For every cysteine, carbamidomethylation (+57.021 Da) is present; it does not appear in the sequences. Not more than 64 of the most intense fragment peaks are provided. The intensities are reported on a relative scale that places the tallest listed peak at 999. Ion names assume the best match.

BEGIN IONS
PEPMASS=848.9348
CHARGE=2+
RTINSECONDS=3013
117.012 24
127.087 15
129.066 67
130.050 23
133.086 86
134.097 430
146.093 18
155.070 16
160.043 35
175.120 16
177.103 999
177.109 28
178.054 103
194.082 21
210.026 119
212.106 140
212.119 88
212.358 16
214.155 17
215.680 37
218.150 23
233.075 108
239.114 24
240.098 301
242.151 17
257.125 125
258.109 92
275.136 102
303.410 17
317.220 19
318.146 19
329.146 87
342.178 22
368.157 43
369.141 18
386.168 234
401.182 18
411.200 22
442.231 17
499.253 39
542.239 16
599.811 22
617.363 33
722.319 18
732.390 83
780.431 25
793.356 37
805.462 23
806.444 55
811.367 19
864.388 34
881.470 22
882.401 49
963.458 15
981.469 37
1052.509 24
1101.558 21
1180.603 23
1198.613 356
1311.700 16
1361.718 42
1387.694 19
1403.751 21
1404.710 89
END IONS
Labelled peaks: 218.150 is y2, 317.220 is y3, 617.363 is y7, 780.431 is y8, 881.470 is y9, 1101.558 is y11, 1198.613 is y12, 599.811 is y12++, 1311.700 is y13, 130.050 is b1, 258.109 is b2, 386.168 is b3, 499.253 is b4, 1180.603 is y12-H2O, 240.098 is b2-H2O, 368.157 is b3-H2O, 369.141 is b3-NH3, 242.151 is int. AAV, 318.146 is int. PGY
Assignment: (ac)-SQQIPGYTYGTAAVAK
Confidence: confident, 99%
Modifications: acetylation on the N-terminus | Formula: C76H117N19O25 | Mass error: +4.9 ppm | Intensity explained: 28% | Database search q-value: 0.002 | Taxon: Candidatus Nitrospira | Observed mass: 1695.855 Da

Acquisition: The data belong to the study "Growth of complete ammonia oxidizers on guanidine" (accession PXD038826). Organism of origin: Candidatus Nitrospira inopinata. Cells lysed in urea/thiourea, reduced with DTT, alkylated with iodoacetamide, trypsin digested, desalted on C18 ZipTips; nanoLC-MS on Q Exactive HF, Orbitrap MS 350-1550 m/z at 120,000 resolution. Digestion was done with trypsin. Peptides were fragmented with HCD and the spectra were recorded on Q Exactive HF.